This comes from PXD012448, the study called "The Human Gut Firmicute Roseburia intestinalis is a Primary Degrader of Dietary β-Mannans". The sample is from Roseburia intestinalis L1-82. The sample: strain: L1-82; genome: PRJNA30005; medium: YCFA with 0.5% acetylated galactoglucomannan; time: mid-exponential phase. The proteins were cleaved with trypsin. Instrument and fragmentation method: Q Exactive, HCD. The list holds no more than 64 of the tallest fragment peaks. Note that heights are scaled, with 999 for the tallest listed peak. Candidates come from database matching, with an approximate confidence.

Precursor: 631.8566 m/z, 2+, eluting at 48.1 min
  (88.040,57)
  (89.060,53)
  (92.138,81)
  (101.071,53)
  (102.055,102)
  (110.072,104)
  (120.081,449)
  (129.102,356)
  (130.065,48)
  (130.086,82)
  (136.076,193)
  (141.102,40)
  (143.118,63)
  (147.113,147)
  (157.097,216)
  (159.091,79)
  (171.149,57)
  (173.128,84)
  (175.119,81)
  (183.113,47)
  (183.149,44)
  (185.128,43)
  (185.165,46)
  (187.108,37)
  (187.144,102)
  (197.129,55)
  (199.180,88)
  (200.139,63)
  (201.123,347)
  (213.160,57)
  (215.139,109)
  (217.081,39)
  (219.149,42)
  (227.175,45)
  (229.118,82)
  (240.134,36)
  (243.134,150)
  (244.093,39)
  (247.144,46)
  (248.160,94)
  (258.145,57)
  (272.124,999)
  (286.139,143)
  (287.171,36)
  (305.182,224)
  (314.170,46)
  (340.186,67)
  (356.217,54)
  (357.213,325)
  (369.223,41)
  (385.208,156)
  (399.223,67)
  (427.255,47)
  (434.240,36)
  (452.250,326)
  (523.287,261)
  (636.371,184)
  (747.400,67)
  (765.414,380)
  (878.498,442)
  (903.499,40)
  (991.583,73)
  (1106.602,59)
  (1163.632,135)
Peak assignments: 147.113 (y1 +K), 248.160 (y2 +T), 305.182 (y3 +G), 452.250 (y4 +F), 523.287 (y5 +A), 636.371 (y6 +I), 765.414 (y7 +E), 878.498 (y8 +I), 991.583 (y9 +I), 1106.602 (y10 +D), 1163.632 (y11 +G), 157.097 (b2 +VG), 272.124 (b3 +D), 385.208 (b4 +I), 130.086 (y1-NH3), 287.171 (y3-H2O), 434.240 (y4-H2O), 747.400 (y7-H2O), 129.102 (a2), 357.213 (a4), 185.128 (internal IA), 199.180 (internal II-CO), 201.123 (internal DI-CO), 215.139 (internal IE-CO), 227.175 (internal II), 229.118 (internal DI), 243.134 (internal IE), 286.139 (internal GDI), 314.170 (internal EIA), 356.217 (internal IIE), 399.223 (internal GDII), 427.255 (internal IEIA), 88.040 (imm D), 102.055 (imm E), 120.081 (imm F)
Leading candidate: VGDIIEIAFGTK 0.99
Calculated mass: 1261.6918 Da
Matched intensity: 78%
Backbone bonds with an ion: 11 of 11
Organism: Roseburia intestinalis
Order not fixed by the main ion series: none